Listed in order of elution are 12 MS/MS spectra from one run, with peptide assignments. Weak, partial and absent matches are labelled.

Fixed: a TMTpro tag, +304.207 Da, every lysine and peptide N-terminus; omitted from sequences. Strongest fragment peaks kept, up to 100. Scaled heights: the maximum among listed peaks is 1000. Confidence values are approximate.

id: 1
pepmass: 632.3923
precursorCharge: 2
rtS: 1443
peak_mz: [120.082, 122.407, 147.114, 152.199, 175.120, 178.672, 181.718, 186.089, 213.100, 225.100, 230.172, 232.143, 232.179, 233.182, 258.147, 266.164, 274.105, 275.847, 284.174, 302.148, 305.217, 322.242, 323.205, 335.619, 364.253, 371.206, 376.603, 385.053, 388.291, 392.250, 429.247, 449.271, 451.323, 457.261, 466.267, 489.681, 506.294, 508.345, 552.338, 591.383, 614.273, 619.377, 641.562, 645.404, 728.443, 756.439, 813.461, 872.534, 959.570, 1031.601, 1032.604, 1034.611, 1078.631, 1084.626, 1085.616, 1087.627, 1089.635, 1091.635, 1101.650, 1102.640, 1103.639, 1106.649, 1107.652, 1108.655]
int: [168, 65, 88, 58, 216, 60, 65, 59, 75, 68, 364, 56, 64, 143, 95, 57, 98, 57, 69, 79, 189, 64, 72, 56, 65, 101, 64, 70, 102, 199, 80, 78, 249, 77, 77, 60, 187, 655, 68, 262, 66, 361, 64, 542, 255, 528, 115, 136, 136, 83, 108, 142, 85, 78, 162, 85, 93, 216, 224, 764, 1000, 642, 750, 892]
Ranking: {"SGGLHGK": 0.99}
Modified residues: only the fixed ones
Peak annotations:
- 305.217: whole tag
- 364.253: a1
- 392.250: b1
- 449.271: b2
- 451.323: y1
- 506.294: b3
- 508.345: y2
- 591.383: a4
- 619.377: b4
- 645.404: y3
- 728.443: a5
- 756.439: b5
- 813.461: b6
- 872.534: y6

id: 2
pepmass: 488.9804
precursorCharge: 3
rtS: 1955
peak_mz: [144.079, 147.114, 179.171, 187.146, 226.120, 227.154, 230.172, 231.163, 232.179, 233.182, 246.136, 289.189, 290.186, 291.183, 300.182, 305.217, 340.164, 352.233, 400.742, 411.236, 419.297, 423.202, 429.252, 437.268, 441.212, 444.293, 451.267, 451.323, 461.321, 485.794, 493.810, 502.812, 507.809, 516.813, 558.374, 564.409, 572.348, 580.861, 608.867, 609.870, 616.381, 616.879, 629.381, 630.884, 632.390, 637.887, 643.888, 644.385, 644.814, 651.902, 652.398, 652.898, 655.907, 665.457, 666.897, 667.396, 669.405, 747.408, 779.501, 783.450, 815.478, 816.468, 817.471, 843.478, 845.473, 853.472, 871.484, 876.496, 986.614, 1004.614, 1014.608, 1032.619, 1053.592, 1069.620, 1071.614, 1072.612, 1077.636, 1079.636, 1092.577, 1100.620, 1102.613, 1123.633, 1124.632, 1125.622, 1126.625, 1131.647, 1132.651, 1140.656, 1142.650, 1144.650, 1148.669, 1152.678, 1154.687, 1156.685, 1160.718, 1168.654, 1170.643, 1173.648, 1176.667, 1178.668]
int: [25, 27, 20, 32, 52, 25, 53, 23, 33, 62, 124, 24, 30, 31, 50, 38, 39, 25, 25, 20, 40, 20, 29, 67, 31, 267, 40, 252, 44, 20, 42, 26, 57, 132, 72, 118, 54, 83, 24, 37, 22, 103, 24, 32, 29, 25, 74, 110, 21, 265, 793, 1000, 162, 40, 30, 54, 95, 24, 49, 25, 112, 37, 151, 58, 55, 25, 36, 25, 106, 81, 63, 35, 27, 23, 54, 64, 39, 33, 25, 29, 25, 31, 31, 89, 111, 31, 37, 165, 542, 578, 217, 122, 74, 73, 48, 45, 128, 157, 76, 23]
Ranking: {"RPQNTLK": 0.90}
Modified residues: only the fixed ones
Peak annotations:
- 231.163: b1 2+
- 305.217: whole tag
- 400.742: b4 2+
- 451.267: b5 2+
- 451.323: y1
- 461.321: b1
- 493.810: y6-H2O 2+
- 502.812: y6 2+
- 507.809: b6 2+
- 558.374: b2
- 564.409: y2
- 665.457: y3
- 669.405: b3-NH3
- 779.501: y4
- 783.450: b4-NH3
- 986.614: a6
- 1004.614: y6
- 1014.608: b6

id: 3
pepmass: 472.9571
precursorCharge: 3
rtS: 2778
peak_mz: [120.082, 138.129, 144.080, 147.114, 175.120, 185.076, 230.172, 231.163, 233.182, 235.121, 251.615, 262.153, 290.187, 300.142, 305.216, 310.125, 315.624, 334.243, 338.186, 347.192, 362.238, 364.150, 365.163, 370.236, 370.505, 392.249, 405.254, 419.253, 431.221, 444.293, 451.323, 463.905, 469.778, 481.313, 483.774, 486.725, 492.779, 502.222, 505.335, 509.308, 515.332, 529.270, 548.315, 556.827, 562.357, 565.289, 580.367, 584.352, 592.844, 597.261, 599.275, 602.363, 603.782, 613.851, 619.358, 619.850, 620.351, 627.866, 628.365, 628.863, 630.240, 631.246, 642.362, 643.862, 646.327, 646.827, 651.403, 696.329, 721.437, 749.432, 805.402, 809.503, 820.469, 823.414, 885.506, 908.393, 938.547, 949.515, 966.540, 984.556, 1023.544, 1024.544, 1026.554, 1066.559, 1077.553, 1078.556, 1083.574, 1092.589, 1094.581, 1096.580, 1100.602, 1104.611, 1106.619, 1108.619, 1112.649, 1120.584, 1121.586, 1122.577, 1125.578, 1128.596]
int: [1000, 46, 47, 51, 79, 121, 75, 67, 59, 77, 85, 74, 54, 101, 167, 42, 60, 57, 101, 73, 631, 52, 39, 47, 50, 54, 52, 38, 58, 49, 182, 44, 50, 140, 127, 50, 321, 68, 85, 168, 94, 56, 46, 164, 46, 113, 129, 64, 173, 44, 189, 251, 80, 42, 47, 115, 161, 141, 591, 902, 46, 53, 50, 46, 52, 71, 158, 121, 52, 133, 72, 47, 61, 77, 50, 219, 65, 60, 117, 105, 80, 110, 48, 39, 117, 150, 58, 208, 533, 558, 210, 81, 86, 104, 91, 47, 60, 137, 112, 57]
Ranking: {"RASFAEK": 0.98}
Modified residues: only the fixed ones
Peak annotations:
- 120.082: Imm-F
- 231.163: b1 2+
- 305.216: whole tag
- 419.253: b5 2+
- 451.323: y1
- 483.774: b6 2+
- 515.332: b2-NH3
- 562.357: y2-H2O
- 580.367: y2
- 602.363: b3-NH3
- 651.403: y3
- 749.432: b4-NH3
- 820.469: b5-NH3
- 885.506: y5
- 938.547: a6
- 949.515: b6-NH3
- 966.540: b6

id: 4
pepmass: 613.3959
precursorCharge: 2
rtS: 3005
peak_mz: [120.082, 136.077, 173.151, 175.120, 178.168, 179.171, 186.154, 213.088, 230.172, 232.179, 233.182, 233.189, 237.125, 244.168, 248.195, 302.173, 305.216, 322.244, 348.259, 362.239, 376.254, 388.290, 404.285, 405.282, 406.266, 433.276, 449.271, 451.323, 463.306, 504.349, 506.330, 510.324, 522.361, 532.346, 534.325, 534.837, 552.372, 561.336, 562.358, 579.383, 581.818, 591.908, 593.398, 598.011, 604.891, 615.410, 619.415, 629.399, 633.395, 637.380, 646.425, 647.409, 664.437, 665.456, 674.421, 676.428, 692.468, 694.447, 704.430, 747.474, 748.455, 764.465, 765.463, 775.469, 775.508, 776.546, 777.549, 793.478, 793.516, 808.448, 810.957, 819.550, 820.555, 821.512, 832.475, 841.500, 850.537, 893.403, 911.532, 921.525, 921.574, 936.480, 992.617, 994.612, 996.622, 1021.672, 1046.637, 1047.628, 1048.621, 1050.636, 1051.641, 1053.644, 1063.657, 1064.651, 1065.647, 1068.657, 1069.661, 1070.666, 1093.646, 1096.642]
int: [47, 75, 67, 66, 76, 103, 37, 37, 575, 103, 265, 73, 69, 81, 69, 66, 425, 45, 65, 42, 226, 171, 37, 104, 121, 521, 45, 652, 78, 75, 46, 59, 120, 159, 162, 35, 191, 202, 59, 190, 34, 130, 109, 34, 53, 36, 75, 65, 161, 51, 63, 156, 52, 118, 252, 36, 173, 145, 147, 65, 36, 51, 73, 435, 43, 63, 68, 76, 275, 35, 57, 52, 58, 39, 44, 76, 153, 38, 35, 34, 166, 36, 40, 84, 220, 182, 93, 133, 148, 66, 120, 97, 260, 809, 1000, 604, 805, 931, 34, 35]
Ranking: {"AGVTAAK": 0.99}
Modified residues: only the fixed ones
Peak annotations:
- 305.216: whole tag
- 348.259: a1
- 376.254: b1
- 405.282: a2
- 433.276: b2
- 451.323: y1
- 504.349: a3
- 522.361: y2
- 532.346: b3
- 593.398: y3
- 633.395: b4
- 694.447: y4
- 704.430: b5
- 747.474: a6
- 775.469: b6
- 775.508: y5-H2O
- 793.516: y5
- 850.537: y6

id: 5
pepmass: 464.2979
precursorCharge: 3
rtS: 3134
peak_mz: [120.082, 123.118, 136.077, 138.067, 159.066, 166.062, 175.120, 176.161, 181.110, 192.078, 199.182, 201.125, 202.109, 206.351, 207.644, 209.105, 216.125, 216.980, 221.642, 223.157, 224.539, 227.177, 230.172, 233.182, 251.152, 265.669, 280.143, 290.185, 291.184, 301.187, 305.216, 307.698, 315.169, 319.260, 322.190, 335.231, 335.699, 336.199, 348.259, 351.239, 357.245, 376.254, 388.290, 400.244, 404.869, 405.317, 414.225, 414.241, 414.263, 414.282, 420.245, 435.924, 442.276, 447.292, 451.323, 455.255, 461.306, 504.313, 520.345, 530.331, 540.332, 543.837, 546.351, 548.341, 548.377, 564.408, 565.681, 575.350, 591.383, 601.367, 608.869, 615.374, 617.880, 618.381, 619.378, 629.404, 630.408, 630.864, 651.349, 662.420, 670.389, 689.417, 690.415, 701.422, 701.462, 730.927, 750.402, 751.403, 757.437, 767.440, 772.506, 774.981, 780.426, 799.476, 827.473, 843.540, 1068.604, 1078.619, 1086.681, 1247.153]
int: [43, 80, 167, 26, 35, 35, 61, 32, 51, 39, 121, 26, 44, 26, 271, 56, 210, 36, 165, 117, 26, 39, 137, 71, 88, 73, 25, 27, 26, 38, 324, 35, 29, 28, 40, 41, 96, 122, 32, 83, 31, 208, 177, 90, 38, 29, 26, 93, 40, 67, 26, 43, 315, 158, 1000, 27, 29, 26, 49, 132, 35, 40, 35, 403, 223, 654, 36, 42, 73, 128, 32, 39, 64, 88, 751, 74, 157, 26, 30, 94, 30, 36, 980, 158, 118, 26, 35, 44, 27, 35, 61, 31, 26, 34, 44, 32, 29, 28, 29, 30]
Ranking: {"AATAAHLK": 0.99}
Modified residues: only the fixed ones
Peak annotations:
- 181.110: internal-AH-CO
- 209.105: internal-AH
- 223.157: internal-HL-CO
- 251.152: internal-HL
- 280.143: internal-AAH
- 305.216: whole tag
- 315.169: internal-ATAA
- 322.190: internal-AHL
- 348.259: a1
- 351.239: y3 2+
- 376.254: b1
- 414.241: b6 2+
- 447.292: b2
- 451.323: y1
- 520.345: a3
- 530.331: b3-H2O
- 548.341: b3
- 564.408: y2
- 591.383: a4
- 601.367: b4-H2O
- 619.378: b4
- 662.420: a5
- 690.415: b5
- 701.462: y3
- 772.506: y4
- 799.476: a6
- 827.473: b6
- 843.540: y5

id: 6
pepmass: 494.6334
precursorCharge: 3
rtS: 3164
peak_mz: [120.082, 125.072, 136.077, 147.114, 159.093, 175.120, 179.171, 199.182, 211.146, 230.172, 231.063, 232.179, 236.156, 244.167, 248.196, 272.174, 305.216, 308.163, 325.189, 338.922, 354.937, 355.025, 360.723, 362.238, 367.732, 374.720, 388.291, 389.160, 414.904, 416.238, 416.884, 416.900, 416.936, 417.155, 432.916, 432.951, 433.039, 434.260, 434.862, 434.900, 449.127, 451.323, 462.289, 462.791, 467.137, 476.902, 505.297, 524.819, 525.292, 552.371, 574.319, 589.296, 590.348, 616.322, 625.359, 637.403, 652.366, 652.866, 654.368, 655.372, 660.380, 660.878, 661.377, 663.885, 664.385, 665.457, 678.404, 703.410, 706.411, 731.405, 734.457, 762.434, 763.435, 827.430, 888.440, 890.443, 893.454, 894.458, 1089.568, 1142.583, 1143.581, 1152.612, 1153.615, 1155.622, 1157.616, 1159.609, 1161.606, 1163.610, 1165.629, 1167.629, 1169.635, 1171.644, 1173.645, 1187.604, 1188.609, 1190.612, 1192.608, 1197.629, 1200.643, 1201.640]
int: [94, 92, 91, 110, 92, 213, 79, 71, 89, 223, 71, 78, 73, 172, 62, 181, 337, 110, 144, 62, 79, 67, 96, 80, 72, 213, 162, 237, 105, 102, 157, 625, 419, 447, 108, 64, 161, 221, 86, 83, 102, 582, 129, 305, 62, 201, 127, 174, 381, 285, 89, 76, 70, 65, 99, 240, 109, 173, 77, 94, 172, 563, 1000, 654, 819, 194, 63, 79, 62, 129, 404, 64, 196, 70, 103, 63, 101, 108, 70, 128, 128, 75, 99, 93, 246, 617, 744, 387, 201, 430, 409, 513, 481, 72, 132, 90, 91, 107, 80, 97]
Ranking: {"EASRPWK": 0.90}
Modified residues: only the fixed ones
Peak annotations:
- 159.093: Imm-W
- 305.216: whole tag
- 367.732: y3 2+
- 374.720: b4 2+
- 434.260: b1
- 451.323: y1
- 505.297: b2
- 524.819: y6 2+
- 574.319: b3-H2O
- 637.403: y2
- 731.405: b4-NH3
- 734.457: y3

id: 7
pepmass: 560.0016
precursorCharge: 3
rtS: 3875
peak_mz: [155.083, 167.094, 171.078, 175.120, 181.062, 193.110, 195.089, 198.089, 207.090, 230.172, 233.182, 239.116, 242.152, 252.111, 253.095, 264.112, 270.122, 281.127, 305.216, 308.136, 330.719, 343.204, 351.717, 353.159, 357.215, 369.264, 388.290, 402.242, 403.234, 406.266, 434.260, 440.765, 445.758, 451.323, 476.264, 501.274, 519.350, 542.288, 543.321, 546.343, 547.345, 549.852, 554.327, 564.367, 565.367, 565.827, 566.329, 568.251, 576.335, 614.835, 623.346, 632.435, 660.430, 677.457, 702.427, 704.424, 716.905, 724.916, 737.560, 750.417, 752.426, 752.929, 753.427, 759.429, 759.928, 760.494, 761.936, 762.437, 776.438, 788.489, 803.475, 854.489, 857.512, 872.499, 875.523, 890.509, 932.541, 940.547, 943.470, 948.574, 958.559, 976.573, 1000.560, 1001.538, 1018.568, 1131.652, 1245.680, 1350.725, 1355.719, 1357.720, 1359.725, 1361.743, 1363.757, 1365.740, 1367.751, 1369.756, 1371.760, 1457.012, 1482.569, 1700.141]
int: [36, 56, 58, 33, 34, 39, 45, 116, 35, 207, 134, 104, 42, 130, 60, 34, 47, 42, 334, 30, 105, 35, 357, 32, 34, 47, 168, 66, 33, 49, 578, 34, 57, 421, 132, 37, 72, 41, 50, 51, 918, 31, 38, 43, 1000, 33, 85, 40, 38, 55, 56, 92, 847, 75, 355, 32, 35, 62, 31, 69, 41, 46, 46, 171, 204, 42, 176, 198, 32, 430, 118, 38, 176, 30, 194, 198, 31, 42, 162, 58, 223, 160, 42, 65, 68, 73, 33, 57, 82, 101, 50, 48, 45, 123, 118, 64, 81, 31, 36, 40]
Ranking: {"ELLQSTHNK": 0.99}
Modified residues: only the fixed ones
Peak annotations:
- 239.116: internal-TH
- 242.152: internal-LQ
- 252.111: internal-HN
- 305.216: whole tag
- 343.204: y3-NH3 2+
- 351.717: y3 2+
- 353.159: internal-THN
- 402.242: y4 2+
- 406.266: a1
- 434.260: b1
- 445.758: y5 2+
- 451.323: y1
- 501.274: y6-NH3 2+
- 519.350: a2
- 547.345: b2
- 554.327: precursor-NH3 3+
- 565.367: y2
- 566.329: y7 2+
- 632.435: a3
- 660.430: b3
- 702.427: y3
- 760.494: a4
- 788.489: b4
- 803.475: y4
- 857.512: b5-H2O
- 872.499: y5-H2O
- 875.523: b5
- 890.509: y5
- 948.574: a6
- 958.559: b6-H2O
- 976.573: b6
- 1000.560: y6-H2O
- 1001.538: y6-NH3
- 1018.568: y6
- 1131.652: y7

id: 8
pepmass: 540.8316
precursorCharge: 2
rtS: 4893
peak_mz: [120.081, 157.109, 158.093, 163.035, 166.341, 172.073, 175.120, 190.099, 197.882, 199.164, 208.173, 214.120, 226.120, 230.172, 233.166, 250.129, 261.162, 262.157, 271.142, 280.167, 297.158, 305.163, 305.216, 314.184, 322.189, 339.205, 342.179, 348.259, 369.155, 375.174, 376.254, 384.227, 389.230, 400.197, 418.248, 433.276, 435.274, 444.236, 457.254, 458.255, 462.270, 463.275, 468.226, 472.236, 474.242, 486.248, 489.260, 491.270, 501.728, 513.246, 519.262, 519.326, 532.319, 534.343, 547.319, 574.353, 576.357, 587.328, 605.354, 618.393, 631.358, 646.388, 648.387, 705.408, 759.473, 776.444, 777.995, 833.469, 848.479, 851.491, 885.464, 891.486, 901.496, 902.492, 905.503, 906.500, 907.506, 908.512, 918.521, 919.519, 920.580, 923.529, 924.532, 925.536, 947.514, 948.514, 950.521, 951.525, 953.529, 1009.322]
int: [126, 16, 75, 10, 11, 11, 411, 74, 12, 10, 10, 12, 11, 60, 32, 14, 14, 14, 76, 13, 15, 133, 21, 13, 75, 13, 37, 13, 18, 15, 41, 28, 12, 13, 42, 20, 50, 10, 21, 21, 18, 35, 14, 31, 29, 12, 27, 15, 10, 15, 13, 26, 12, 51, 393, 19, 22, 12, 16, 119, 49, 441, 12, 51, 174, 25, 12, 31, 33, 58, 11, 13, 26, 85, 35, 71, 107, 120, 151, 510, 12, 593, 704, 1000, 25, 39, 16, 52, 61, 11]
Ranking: {"AGNVIFR": 0.99}
Modified residues: only the fixed ones
Peak annotations:
- 120.081: Imm-F
- 157.109: y1-H2O
- 158.093: y1-NH3
- 175.120: y1
- 271.142: internal-GNV
- 305.163: y2-NH3
- 305.216: whole tag
- 322.189: y2
- 348.259: a1
- 376.254: b1
- 384.227: internal-GNVI
- 418.248: y3-NH3
- 433.276: b2
- 435.274: y3
- 519.326: a3
- 532.319: precursor-NH3 2+
- 534.343: y4
- 547.319: b3
- 618.393: a4
- 631.358: y5-NH3
- 646.388: b4
- 648.387: y5
- 705.408: y6
- 759.473: b5

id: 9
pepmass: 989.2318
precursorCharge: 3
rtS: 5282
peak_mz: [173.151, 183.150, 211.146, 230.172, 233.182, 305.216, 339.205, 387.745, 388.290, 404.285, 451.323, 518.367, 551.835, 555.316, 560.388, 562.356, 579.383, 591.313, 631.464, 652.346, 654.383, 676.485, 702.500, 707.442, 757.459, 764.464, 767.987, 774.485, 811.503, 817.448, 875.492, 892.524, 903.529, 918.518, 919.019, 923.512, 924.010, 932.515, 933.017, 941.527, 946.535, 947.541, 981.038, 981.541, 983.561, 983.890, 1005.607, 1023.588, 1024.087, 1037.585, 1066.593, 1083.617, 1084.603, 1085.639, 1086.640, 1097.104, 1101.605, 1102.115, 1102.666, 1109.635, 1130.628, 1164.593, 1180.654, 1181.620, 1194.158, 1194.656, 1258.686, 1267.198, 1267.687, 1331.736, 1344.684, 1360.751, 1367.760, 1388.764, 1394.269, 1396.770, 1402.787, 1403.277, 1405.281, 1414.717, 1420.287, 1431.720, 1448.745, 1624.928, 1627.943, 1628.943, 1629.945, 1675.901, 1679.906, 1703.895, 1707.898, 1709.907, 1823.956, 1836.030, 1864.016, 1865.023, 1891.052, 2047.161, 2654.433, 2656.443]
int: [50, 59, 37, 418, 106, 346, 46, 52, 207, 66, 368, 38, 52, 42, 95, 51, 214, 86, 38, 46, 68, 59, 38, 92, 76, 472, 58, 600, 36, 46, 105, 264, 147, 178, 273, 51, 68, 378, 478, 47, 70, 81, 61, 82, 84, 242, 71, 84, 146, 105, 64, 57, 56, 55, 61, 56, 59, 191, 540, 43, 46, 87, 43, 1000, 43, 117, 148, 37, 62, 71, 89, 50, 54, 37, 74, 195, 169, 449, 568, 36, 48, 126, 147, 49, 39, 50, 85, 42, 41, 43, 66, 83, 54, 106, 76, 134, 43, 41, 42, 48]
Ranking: {"VRVDEYDYSKPIQGQQK": 0.99}
Modified residues: only the fixed ones
Peak annotations:
- 183.150: internal-PI-CO
- 211.146: internal-PI
- 305.216: whole tag
- 339.205: internal-PIQ
- 387.745: b4 2+
- 404.285: b1
- 451.323: y1
- 551.835: y7 2+
- 560.388: b2
- 562.356: y2-NH3
- 579.383: y2
- 591.313: b7 2+
- 631.464: a3
- 652.346: internal-PIQGQQ
- 707.442: y3
- 757.459: b4-NH3
- 764.464: y4
- 767.987: y8 2+
- 774.485: b4
- 811.503: y9 2+
- 875.492: y5-NH3
- 892.524: y5
- 903.529: b5
- 923.512: b10-H2O 2+
- 924.010: b10-NH3 2+
- 932.515: b10 2+
- 933.017: b10 2+ 13C
- 981.038: b11 2+
- 981.541: b11 2+ 13C
- 983.561: precursor-NH3 3+
- 983.890: precursor-NH3 3+ 13C
- 1005.607: y6
- 1037.585: b12 2+
- 1066.593: b6
- 1085.639: y7-NH3
- 1086.640: y7-NH3 13C
- 1101.605: b13 2+
- 1102.666: y7
- 1164.593: b7-NH3
- 1181.620: b7
- 1194.158: b15 2+
- 1194.656: y15-H2O 2+
- 1344.684: b8
- 1431.720: b9
- 1836.030: a10
- 1864.016: b10
- 1865.023: b10 13C

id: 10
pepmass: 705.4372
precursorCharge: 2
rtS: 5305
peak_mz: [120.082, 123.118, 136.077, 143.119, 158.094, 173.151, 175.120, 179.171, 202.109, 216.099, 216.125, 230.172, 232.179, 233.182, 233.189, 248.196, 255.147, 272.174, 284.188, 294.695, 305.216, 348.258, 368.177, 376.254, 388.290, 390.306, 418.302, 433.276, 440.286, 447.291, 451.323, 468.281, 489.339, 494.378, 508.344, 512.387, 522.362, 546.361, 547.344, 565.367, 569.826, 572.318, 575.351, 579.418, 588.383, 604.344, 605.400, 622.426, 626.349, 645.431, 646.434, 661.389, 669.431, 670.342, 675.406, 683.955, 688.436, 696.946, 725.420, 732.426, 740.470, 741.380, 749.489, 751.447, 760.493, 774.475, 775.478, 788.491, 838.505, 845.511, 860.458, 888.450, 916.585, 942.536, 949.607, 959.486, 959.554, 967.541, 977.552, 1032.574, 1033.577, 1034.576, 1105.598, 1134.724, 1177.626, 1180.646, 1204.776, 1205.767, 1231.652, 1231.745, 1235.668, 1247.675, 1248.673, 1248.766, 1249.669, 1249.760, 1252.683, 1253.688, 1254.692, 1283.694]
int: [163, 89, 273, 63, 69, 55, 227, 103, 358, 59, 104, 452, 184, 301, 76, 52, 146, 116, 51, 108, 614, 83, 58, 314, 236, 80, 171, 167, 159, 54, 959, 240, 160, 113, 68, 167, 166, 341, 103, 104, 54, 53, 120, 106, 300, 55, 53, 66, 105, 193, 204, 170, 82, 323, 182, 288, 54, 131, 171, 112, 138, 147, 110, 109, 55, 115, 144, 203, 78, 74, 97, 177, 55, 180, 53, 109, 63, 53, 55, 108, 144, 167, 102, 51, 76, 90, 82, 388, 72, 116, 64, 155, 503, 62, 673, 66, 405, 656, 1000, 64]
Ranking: {"QLDAINK": 0.60, "QLDALNK": 0.30}
Peak annotations, taking the likeliest candidate:
- 305.216: whole tag
- 433.276: b1
- 451.323: y1
- 546.361: b2
- 565.367: y2
- 661.389: b3
- 732.426: b4
- 749.489: y4
- 845.511: b5
- 942.536: b6-NH3
- 959.554: b6

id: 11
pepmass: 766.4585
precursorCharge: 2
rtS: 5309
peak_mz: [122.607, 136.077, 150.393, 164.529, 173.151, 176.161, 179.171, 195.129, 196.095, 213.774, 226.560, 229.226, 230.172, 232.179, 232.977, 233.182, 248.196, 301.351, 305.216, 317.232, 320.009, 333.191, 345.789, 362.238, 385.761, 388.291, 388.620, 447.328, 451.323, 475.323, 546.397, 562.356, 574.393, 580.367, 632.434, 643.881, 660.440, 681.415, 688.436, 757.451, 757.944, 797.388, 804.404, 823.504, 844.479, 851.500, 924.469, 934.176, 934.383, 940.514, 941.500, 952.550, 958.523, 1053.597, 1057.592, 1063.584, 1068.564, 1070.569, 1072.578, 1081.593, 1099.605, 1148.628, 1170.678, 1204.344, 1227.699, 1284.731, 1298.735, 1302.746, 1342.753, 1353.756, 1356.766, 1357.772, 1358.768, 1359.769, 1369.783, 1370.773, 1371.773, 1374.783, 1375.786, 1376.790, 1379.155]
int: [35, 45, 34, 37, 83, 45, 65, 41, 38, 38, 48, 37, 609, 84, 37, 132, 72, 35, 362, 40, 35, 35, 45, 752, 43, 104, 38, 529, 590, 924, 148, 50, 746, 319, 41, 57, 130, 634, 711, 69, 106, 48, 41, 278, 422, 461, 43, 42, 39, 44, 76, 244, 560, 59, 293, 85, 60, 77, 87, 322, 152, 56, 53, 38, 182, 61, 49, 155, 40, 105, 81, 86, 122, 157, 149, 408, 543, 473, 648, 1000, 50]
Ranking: {"GIVNYTEK": 0.99}
Modified residues: only the fixed ones
Peak annotations:
- 136.077: Imm-Y
- 305.216: whole tag
- 362.238: b1
- 447.328: a2
- 451.323: y1
- 475.323: b2
- 546.397: a3
- 562.356: y2-H2O
- 574.393: b3
- 580.367: y2
- 660.440: a4
- 681.415: y3
- 688.436: b4
- 757.451: precursor-H2O 2+
- 757.944: precursor-NH3 2+
- 823.504: a5
- 844.479: y4
- 851.500: b5
- 940.514: y5-H2O
- 941.500: y5-NH3
- 952.550: b6
- 958.523: y5
- 1053.597: a7
- 1057.592: y6
- 1063.584: b7-H2O
- 1081.593: b7
- 1170.678: y7

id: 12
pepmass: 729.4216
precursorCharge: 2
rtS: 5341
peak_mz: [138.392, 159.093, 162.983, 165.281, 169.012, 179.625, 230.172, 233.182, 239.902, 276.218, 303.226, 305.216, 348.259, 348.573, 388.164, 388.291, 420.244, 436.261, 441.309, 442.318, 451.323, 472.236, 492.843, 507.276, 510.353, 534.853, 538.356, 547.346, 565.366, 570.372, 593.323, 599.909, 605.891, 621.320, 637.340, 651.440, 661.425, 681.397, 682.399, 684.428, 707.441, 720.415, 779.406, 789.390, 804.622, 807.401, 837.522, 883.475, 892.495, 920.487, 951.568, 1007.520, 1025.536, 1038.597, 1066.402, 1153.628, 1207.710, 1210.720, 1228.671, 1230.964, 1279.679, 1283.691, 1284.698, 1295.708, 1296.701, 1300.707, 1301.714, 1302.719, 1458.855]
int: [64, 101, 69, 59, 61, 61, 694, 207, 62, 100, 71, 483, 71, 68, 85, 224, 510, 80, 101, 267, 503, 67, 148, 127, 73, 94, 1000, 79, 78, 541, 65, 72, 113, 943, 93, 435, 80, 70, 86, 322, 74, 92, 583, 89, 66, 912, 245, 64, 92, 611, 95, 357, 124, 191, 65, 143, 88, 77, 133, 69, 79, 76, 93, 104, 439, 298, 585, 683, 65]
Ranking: {"DSNWISK": 0.99}
Modified residues: only the fixed ones
Peak annotations:
- 159.093: Imm-W
- 305.216: whole tag
- 388.164: internal-SNW
- 420.244: b1
- 451.323: y1
- 507.276: b2
- 538.356: y2
- 593.323: a3
- 621.320: b3
- 651.440: y3
- 720.415: precursor-H2O 2+
- 779.406: a4
- 789.390: b4-H2O
- 807.401: b4
- 837.522: y4
- 892.495: a5
- 920.487: b5
- 951.568: y5
- 1007.520: b6
- 1038.597: y6

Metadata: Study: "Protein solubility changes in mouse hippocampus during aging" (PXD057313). The sample under study is from Mus musculus. Conditions of this sample: run type: fraction series; material: hippocampus; fraction: 1. The protease used was trypsin. MS instrument: Orbitrap Exploris 480 | fragmentation: HCD.